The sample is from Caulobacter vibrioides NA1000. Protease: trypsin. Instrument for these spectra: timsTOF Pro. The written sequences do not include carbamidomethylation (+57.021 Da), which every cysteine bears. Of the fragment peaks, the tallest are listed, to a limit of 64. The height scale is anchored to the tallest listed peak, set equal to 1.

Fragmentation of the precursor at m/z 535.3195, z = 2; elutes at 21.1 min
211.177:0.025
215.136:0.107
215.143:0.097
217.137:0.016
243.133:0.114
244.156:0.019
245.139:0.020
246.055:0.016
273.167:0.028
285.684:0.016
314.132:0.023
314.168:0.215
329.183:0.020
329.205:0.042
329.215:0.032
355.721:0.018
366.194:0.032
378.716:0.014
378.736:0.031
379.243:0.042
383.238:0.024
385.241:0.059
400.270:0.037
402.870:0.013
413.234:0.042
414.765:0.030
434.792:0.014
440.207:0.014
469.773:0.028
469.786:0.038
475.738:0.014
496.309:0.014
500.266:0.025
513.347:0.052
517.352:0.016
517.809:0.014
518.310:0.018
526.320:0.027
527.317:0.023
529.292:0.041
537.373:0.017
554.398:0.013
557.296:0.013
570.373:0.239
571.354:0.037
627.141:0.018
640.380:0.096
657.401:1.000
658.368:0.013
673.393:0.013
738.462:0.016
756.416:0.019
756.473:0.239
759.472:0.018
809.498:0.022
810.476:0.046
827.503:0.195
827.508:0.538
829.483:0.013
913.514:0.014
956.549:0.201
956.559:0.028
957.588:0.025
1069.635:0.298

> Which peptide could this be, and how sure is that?
LEAVSGIKPR
P(correct): 0.99

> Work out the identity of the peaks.
215.136 a2, 243.133 b2, 314.168 b3, 329.205 y6++, 378.736 y7++, 383.238 y3-NH3, 385.241 a4, 400.270 y3, 413.234 b4, 469.773 y9-H2O++, 500.266 b5, 513.347 y4, 526.320 p-H2O++, 529.292 a6, 557.296 b6, 570.373 y5, 640.380 y6-NH3, 657.401 y6, 738.462 y7-H2O, 756.473 y7, 809.498 y8-H2O, 810.476 y8-NH3, 827.508 y8, 956.549 y9, 1069.635 p

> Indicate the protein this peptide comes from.
GTPase Obg/CgtA (cgtA, B8GYI7), residues 297 to 306.

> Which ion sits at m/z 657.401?
m/z 657.401: y6, the last 6 residues (SGIKPR), charge 1+.

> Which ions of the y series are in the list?
y3, y4, y5, y6, y7, y8 and y9.